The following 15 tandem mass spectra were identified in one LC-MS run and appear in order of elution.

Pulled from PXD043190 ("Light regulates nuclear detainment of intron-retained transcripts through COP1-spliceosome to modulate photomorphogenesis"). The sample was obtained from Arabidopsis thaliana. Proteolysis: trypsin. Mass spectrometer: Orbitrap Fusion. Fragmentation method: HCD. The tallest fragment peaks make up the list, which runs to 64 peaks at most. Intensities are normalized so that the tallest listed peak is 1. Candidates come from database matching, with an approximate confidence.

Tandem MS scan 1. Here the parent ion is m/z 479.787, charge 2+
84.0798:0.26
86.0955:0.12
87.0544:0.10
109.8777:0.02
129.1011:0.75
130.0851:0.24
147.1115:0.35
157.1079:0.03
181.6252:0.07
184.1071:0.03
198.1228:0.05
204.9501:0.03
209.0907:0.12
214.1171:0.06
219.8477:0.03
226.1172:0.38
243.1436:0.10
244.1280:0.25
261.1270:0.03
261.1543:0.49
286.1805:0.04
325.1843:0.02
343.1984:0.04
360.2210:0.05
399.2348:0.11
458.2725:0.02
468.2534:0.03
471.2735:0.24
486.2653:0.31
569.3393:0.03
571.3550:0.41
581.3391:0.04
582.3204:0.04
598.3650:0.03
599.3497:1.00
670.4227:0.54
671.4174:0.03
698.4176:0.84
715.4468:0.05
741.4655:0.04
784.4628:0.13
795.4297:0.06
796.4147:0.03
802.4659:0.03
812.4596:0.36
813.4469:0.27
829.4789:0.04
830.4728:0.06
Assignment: RIESIVNK (0.98)
Modifications: none
Elemental formula: C41H75N13O13
Explained intensity: 83%
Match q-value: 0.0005
Stretches of unproven order: I2-E3
Ion assignments: 84.0798 = Imm-K-17 | 86.0955 = Imm-L/I | 87.0544 = Imm-N | 129.1011 = y1-18 | 130.0851 = y1-17 | 147.1115 = y1 | 214.1171 = int VN | 243.1436 = y2-18 | 244.1280 = y2-17 | 261.1543 = y2 | 343.1984 = y3-17 | 360.2210 = y3 | 399.2348 = b3 | 458.2725 = a4 | 468.2534 = b4-18 | 471.2735 = precursor-17^2 | 486.2653 = b4 | 571.3550 = a5 | 581.3391 = b5-18 | 582.3204 = b5-17 | 599.3497 = b5 | 670.4227 = a6 | 698.4176 = b6 | 784.4628 = y7-18 | 795.4297 = b7-17 | 802.4659 = y7 | 812.4596 = b7

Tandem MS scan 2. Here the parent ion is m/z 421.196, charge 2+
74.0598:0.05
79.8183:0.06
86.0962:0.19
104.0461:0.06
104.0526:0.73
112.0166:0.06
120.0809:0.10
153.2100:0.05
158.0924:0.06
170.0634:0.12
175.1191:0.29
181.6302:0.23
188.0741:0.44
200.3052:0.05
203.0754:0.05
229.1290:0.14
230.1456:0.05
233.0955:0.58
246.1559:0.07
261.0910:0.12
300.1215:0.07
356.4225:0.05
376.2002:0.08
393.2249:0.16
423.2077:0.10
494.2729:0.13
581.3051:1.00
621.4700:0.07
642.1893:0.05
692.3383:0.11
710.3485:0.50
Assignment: MESTFAR (0.99)
Modifications: none
Elemental formula: C35H56N10O12S
Explained intensity: 71%
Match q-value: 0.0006
Stretches of unproven order: none
Ion assignments: 74.0598 = Imm-T | 104.0526 = Imm-M | 120.0809 = Imm-F | 158.0924 = y1-17 | 175.1191 = y1 | 229.1290 = y2-17 | 233.0955 = a2 | 246.1559 = y2 | 261.0910 = b2 | 376.2002 = y3-17 | 393.2249 = y3 | 494.2729 = y4 | 581.3051 = y5 | 692.3383 = y6-18 | 710.3485 = y6

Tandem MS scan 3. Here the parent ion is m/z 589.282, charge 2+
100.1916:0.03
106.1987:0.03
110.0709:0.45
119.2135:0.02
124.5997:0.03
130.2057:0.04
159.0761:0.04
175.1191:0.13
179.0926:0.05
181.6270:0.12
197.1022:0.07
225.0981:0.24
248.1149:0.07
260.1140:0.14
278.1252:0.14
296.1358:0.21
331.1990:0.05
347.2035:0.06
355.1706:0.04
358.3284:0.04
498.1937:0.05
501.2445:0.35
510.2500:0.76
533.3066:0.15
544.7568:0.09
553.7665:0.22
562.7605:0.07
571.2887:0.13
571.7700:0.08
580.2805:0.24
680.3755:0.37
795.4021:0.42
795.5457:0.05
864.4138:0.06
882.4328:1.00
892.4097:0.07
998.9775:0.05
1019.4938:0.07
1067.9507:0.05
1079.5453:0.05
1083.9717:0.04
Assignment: ASHSDFSVTAR (0.99)
Modifications: none
Elemental formula: C49H76N16O18
Explained intensity: 80%
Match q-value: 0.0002
Stretches of unproven order: S7-V8, T9-A10
Ion assignments: 110.0709 = Imm-H | 159.0761 = b2 | 175.1191 = y1 | 197.1022 = int SH-28 | 225.0981 = int SH | 278.1252 = b3-18 | 296.1358 = b3 | 347.2035 = y3 | 498.1937 = b5 | 501.2445 = y9-18^2 | 510.2500 = y9^2 | 533.3066 = y5 | 544.7568 = y10-18^2 | 553.7665 = y10^2 | 580.2805 = precursor-18^2 | 680.3755 = y6 | 795.4021 = y7 | 882.4328 = y8 | 1019.4938 = y9

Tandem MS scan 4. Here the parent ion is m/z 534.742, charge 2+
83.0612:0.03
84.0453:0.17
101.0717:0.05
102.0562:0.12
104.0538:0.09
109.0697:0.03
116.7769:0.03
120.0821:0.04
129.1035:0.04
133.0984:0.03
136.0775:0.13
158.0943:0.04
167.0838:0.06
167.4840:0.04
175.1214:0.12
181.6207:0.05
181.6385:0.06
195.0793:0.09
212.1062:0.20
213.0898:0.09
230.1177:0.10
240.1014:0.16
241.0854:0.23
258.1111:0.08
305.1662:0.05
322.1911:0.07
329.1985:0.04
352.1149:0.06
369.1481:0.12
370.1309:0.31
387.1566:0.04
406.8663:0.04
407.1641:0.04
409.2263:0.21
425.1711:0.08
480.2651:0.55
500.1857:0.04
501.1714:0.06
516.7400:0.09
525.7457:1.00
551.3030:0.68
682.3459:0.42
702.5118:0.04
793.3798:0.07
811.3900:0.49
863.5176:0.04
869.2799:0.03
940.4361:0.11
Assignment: QEEMAASFR (0.99)
Modifications: none
Elemental formula: C44H69N13O16S
Explained intensity: 80%
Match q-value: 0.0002
Stretches of unproven order: none
Ion assignments: 84.0453 = Imm-E-18 | 101.0717 = a1 | 102.0562 = Imm-E | 104.0538 = Imm-M | 120.0821 = Imm-F | 158.0943 = y1-17 | 175.1214 = y1 | 230.1177 = a2 | 240.1014 = b2-18 | 241.0854 = b2-17 | 258.1111 = b2 | 305.1662 = y2-17 | 322.1911 = y2 | 369.1481 = b3-18 | 370.1309 = b3-17 | 387.1566 = b3 | 409.2263 = y3 | 480.2651 = y4 | 500.1857 = b4-18 | 501.1714 = b4-17 | 525.7457 = precursor-18^2 | 551.3030 = y5 | 682.3459 = y6 | 793.3798 = y7-18 | 811.3900 = y7 | 940.4361 = y8

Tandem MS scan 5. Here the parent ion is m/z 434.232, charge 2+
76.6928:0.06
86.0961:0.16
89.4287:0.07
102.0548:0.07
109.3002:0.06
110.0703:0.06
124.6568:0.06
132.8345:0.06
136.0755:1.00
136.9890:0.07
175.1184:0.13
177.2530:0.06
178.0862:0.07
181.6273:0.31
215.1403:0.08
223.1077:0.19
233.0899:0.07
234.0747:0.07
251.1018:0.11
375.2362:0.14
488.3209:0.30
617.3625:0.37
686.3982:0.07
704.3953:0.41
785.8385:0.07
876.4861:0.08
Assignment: YSEISLR (0.99)
Modifications: none
Elemental formula: C38H62N10O13
Explained intensity: 70%
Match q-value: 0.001
Stretches of unproven order: S5-L6
Ion assignments: 86.0961 = Imm-L/I | 102.0548 = Imm-E | 136.0755 = Imm-Y | 175.1184 = y1 | 223.1077 = a2 | 233.0899 = b2-18 | 251.1018 = b2 | 375.2362 = y3 | 488.3209 = y4 | 617.3625 = y5 | 704.3953 = y6

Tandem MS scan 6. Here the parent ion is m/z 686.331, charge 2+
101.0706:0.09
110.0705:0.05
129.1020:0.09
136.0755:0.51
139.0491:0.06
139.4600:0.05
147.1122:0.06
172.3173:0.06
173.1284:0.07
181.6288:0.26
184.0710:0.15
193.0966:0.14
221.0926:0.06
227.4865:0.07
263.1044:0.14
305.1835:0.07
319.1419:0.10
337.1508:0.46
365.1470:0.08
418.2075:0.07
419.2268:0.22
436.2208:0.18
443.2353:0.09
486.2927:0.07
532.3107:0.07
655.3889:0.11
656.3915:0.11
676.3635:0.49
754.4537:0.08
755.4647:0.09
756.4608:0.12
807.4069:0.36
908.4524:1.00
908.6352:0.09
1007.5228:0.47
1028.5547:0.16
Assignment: GSGYVTMGSINSAK (0.99)
Modifications: none
Elemental formula: C57H94N16O21S
Explained intensity: 67%
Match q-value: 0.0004
Stretches of unproven order: G1-Y4, G8-S9, S12-A13
Ion assignments: 129.1020 = y1-18 | 136.0755 = Imm-Y | 147.1122 = y1 | 184.0710 = b3-18 | 193.0966 = int GY-28 | 221.0926 = int GY | 305.1835 = y3 | 337.1508 = a4 | 365.1470 = b4 | 419.2268 = y4 | 532.3107 = y5 | 676.3635 = y7 | 807.4069 = y8 | 908.4524 = y9 | 1007.5228 = y10

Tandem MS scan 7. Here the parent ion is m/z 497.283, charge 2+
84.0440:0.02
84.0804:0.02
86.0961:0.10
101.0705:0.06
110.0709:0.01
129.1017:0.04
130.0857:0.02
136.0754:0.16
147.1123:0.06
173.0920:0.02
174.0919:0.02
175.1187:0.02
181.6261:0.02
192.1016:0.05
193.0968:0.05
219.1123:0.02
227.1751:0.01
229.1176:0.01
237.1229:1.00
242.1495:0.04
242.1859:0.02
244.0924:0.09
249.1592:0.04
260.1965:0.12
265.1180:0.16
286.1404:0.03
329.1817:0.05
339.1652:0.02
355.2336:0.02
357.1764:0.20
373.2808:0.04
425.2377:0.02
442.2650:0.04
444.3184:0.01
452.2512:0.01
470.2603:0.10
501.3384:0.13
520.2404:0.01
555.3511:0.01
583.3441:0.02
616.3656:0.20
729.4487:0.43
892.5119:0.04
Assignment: TYLDGAILK (0.99)
Modifications: none
Elemental formula: C46H76N10O14
Explained intensity: 83%
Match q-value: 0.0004
Stretches of unproven order: none
Ion assignments: 84.0804 = Imm-K-17 | 86.0961 = Imm-L/I | 129.1017 = y1-18 | 130.0857 = y1-17 | 136.0754 = Imm-Y | 147.1123 = y1 | 227.1751 = int IL | 229.1176 = int LD | 237.1229 = a2 | 242.1495 = int GAI | 242.1859 = y2-18 | 244.0924 = int DGA | 260.1965 = y2 | 265.1180 = b2 | 286.1404 = int LDG | 355.2336 = int GAIL | 357.1764 = int LDGA | 373.2808 = y3 | 444.3184 = y4 | 501.3384 = y5 | 616.3656 = y6 | 729.4487 = y7 | 892.5119 = y8

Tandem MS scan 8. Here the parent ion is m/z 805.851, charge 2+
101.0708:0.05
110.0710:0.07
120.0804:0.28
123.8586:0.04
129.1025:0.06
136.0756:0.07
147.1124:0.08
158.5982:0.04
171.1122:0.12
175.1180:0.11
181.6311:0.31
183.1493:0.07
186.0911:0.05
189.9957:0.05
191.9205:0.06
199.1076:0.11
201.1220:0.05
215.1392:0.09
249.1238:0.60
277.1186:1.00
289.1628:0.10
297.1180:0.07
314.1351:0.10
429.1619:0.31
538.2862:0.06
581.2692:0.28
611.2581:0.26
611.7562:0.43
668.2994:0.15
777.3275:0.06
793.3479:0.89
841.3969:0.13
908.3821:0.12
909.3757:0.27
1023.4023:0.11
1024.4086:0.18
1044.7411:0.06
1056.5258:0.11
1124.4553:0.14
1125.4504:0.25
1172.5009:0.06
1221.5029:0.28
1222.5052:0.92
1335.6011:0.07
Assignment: FELPTDDPDYENR (0.99)
Modifications: none
Elemental formula: C70H99N17O27
Explained intensity: 56%
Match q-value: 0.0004
Stretches of unproven order: F1-E2, P8-D9, Y10-E11
Ion assignments: 120.0804 = Imm-F | 136.0756 = Imm-Y | 171.1122 = int PT-28 | 175.1180 = y1 | 199.1076 = int PT | 249.1238 = a2 | 277.1186 = b2 | 289.1628 = y2 | 314.1351 = int PTD | 429.1619 = int PTDD | 581.2692 = y4 | 611.2581 = y10^2 | 793.3479 = y6 | 908.3821 = y7 | 1023.4023 = y8 | 1124.4553 = y9 | 1221.5029 = y10

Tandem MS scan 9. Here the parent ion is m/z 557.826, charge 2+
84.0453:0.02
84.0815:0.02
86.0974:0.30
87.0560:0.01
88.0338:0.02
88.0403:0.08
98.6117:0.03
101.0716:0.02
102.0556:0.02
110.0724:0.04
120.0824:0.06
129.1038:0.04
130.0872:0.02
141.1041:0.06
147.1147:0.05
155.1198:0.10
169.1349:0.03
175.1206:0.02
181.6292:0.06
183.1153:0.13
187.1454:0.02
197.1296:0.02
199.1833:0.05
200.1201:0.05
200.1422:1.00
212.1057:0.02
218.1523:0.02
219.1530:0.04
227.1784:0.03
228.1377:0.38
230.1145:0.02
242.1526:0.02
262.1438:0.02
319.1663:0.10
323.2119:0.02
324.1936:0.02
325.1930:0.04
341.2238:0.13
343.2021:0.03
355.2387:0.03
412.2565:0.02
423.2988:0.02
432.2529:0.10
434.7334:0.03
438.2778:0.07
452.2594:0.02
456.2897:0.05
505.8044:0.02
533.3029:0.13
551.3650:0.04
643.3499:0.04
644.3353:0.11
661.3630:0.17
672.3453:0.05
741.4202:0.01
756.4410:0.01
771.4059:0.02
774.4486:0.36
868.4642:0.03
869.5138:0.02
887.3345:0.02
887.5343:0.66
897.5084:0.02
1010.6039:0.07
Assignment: NILLQTIGDK (0.99)
Modifications: none
Elemental formula: C49H87N13O16
Explained intensity: 77%
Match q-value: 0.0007
Stretches of unproven order: N1-I2
Ion assignments: 84.0453 = Imm-Q-17 | 84.0815 = Imm-K-17 | 86.0974 = Imm-L/I | 87.0560 = a1 | 88.0403 = Imm-D | 101.0716 = Imm-Q | 129.1038 = y1-18 | 130.0872 = y1-17 | 147.1147 = y1 | 199.1833 = int IL-28 | 200.1422 = a2 | 227.1784 = int IL | 228.1377 = b2 | 242.1526 = int LQ | 262.1438 = y2 | 319.1663 = y3 | 323.2119 = b3-18 | 324.1936 = b3-17 | 325.1930 = int LQT-18 | 341.2238 = b3 | 343.2021 = int LQT | 355.2387 = int LLQ | 432.2529 = y4 | 456.2897 = int LLQT | 533.3029 = y5 | 643.3499 = y6-18 | 644.3353 = y6-17 | 661.3630 = y6 | 756.4410 = y7-18 | 774.4486 = y7 | 887.5343 = y8

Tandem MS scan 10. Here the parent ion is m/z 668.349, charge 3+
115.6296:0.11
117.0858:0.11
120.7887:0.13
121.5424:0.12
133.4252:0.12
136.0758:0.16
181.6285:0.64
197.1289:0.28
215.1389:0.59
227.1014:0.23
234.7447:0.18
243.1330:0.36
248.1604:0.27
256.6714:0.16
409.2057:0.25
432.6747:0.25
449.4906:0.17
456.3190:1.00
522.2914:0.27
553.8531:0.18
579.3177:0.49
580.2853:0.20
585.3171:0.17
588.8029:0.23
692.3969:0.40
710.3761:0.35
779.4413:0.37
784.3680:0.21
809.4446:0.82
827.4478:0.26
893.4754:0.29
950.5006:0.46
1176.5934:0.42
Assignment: ELLEKDVPEGNSLSMITK (0.90)
Modifications: none
Elemental formula: C86H147N21O31S
Explained intensity: 59%
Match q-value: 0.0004
Stretches of unproven order: E1-L2, L3-V7, P8-E9, S14-I16, T17-K18
Ion assignments: 197.1289 = int VP | 215.1389 = a2 | 227.1014 = int PE | 243.1330 = b2 | 248.1604 = y2 | 579.3177 = y5 | 580.2853 = y11-17^2 | 588.8029 = y11^2 | 692.3969 = y6 | 710.3761 = b6-18 | 779.4413 = y7 | 809.4446 = b7-18 | 827.4478 = b7 | 893.4754 = y8 | 950.5006 = y9 | 1176.5934 = y11

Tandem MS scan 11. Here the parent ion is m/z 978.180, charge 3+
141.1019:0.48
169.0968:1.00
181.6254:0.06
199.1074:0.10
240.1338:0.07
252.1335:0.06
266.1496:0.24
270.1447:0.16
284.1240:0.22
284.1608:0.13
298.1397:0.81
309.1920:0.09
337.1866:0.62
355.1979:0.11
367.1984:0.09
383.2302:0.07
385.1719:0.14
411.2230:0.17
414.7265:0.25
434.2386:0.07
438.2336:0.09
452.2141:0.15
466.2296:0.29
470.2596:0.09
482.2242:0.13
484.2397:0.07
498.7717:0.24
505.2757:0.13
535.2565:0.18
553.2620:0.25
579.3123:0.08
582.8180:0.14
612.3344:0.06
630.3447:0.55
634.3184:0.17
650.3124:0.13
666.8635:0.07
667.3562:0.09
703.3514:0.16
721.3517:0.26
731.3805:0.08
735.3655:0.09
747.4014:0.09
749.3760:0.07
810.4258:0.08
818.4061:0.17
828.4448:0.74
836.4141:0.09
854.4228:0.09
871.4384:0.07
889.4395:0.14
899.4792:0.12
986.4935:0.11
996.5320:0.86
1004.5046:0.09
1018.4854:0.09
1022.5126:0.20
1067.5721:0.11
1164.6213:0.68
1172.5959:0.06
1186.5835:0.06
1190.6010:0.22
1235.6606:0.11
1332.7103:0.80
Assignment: VTTPAPADTPAPAPAEIPAPAPAPTPADVTK (0.90)
Modifications: none
Elemental formula: C132H210N32O43
Explained intensity: 83%
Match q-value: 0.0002
Stretches of unproven order: V1-A5, P6-T9, P10-A11, P12-A13, P14-I17, P24-T25, P26-K31
Ion assignments: 141.1019 = int PA-28 | 169.0968 = int PA | 199.1074 = int TP | 240.1338 = int APA | 252.1335 = int TPA-18 | 266.1496 = int PAP | 270.1447 = int TPA | 284.1240 = int PAD | 284.1608 = b3-18 | 298.1397 = int PAE | 337.1866 = int PAPA | 367.1984 = int TPAP | 385.1719 = int PADT | 411.2230 = int PAEI | 414.7265 = y8^2 | 434.2386 = int PAPAP | 452.2141 = int PAPAD | 466.2296 = int PAPAE | 470.2596 = b5 | 482.2242 = int PADTP | 484.2397 = int PADVT | 498.7717 = y10^2 | 505.2757 = int PAPAPA | 553.2620 = int PAPADT | 579.3123 = int PAPAEI | 582.8180 = y12^2 | 612.3344 = y6-18 | 630.3447 = y6 | 666.8635 = y14^2 | 735.3655 = b8-18 | 810.4258 = y8-18 | 828.4448 = y8 | 836.4141 = b9-18 | 854.4228 = b9 | 899.4792 = y9 | 996.5320 = y10 | 1004.5046 = b11-18 | 1022.5126 = b11 | 1067.5721 = y11 | 1164.6213 = y12 | 1172.5959 = b13-18 | 1190.6010 = b13 | 1235.6606 = y13 | 1332.7103 = y14

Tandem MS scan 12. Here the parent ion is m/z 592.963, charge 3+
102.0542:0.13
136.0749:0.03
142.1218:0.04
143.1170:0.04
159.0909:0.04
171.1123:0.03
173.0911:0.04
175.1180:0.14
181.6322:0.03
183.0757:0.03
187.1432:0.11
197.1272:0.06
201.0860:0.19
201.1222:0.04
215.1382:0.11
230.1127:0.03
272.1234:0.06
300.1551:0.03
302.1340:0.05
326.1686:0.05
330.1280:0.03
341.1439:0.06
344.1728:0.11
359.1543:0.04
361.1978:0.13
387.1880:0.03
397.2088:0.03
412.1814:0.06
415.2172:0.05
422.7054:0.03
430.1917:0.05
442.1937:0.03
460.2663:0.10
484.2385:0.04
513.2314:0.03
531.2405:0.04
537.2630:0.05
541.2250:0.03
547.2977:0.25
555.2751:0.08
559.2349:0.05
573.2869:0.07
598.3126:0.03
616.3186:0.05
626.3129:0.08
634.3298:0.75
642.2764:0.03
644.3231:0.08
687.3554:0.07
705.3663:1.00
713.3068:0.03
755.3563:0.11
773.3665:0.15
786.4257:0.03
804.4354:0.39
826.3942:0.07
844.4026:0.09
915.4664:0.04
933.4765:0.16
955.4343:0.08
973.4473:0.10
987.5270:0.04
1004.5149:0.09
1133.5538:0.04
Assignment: LTEASAAEAEVASSVWR (0.99)
Modifications: none
Elemental formula: C76H121N21O28
Explained intensity: 89%
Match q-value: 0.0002
Stretches of unproven order: L1-T2, E3-A4, S5-A6
Ion assignments: 102.0542 = Imm-E | 143.1170 = int VA-28 | 159.0909 = Imm-W | 171.1123 = int VA | 173.0911 = int EA-28 | 175.1180 = y1 | 183.0757 = int EA-18 | 187.1432 = a2 | 197.1272 = b2-18 | 201.0860 = int EA | 215.1382 = b2 | 230.1127 = int ASA | 272.1234 = int AAE | 300.1551 = int AEV | 302.1340 = int TEA | 326.1686 = b3-18 | 330.1280 = int EAE | 344.1728 = y2-17 | 359.1543 = int EASA | 361.1978 = y2 | 387.1880 = int EVAS | 397.2088 = b4-18 | 415.2172 = b4 | 460.2663 = y3 | 484.2385 = b5-18 | 547.2977 = y4 | 555.2751 = b6-18 | 573.2869 = b6 | 616.3186 = y5-18 | 626.3129 = b7-18 | 634.3298 = y5 | 644.3231 = b7 | 687.3554 = y6-18 | 705.3663 = y6 | 755.3563 = b8-18 | 773.3665 = b8 | 786.4257 = y7-18 | 804.4354 = y7 | 826.3942 = b9-18 | 844.4026 = b9 | 915.4664 = y8-18 | 933.4765 = y8 | 955.4343 = b10-18 | 973.4473 = b10 | 1004.5149 = y9 | 1133.5538 = y10

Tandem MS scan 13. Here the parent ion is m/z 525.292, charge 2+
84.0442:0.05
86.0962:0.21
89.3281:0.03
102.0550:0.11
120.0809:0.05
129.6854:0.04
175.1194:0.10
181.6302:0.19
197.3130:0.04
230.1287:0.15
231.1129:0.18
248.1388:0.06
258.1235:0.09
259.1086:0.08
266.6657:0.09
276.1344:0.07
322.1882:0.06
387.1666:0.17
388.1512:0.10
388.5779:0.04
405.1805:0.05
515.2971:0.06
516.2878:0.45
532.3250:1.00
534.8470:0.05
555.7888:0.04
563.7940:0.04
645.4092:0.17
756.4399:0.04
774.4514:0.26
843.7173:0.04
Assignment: QFEIPIFR (0.99)
Modifications: none
Elemental formula: C51H76N12O12
Explained intensity: 80%
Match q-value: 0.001
Stretches of unproven order: Q1-F2, P5-I6
Ion assignments: 84.0442 = Imm-E-18 | 86.0962 = Imm-L/I | 102.0550 = Imm-E | 120.0809 = Imm-F | 175.1194 = y1 | 248.1388 = a2 | 258.1235 = b2-18 | 259.1086 = b2-17 | 266.6657 = y4^2 | 276.1344 = b2 | 322.1882 = y2 | 387.1666 = b3-18 | 388.1512 = b3-17 | 405.1805 = b3 | 515.2971 = y4-17 | 516.2878 = precursor-18^2 | 532.3250 = y4 | 645.4092 = y5 | 756.4399 = y6-18 | 774.4514 = y6

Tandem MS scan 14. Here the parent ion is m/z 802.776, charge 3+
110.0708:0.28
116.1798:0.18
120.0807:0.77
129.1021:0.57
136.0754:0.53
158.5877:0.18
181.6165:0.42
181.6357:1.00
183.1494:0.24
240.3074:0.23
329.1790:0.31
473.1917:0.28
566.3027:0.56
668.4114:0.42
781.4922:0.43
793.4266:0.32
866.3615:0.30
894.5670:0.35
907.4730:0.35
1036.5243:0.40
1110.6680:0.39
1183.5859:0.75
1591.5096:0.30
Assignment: KQLVAAGILSELFENNIHQGPK (0.90)
Modifications: none
Elemental formula: C108H176N30O32
Explained intensity: 58%
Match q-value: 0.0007
Stretches of unproven order: K1-G7, S10-E11, N16-I17, H18-K22
Ion assignments: 110.0708 = Imm-H | 120.0807 = b2-18^2 | 129.1021 = y1-18 | 566.3027 = y5 | 668.4114 = b7 | 781.4922 = b8 | 793.4266 = y7 | 894.5670 = b9 | 907.4730 = y8 | 1036.5243 = y9 | 1110.6680 = b11 | 1183.5859 = y10

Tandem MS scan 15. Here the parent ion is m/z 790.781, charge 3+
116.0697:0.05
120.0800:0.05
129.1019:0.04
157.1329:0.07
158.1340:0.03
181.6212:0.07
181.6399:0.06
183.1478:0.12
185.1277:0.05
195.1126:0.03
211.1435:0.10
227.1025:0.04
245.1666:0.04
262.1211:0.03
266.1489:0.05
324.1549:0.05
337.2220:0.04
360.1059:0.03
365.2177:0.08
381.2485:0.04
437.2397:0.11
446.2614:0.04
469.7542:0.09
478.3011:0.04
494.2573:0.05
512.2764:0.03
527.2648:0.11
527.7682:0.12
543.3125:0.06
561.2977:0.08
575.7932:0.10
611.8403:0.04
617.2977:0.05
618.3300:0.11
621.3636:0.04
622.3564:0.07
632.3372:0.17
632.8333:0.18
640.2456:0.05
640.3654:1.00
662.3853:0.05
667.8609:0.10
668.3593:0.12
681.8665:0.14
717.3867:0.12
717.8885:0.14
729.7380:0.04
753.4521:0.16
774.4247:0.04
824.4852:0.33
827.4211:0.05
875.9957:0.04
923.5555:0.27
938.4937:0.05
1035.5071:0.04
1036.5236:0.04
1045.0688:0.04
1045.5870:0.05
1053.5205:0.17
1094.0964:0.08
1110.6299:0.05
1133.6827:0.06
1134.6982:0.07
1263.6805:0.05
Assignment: LAPPELPKFEDPIVALPPAVEK (0.99)
Modifications: none
Elemental formula: C113H180N24O31
Explained intensity: 49%
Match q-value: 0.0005
Stretches of unproven order: L1-A2, P4-L6, P7-D11, A19-K22
Ion assignments: 120.0800 = Imm-F | 129.1019 = y1-18 | 157.1329 = a2 | 185.1277 = b2 | 266.1489 = int APP | 324.1549 = int PPE | 365.2177 = int PPAV | 381.2485 = int PIVA | 437.2397 = int PPEL | 446.2614 = y4 | 494.2573 = int PPAVE | 543.3125 = y5 | 621.3636 = b6 | 622.3564 = y6-18 | 640.3654 = y6 | 662.3853 = int PPELPK | 667.8609 = b12^2 | 668.3593 = b12^2 M+1 | 753.4521 = y7 | 824.4852 = y8 | 923.5555 = y9 | 1045.0688 = y19^2 | 1133.6827 = y11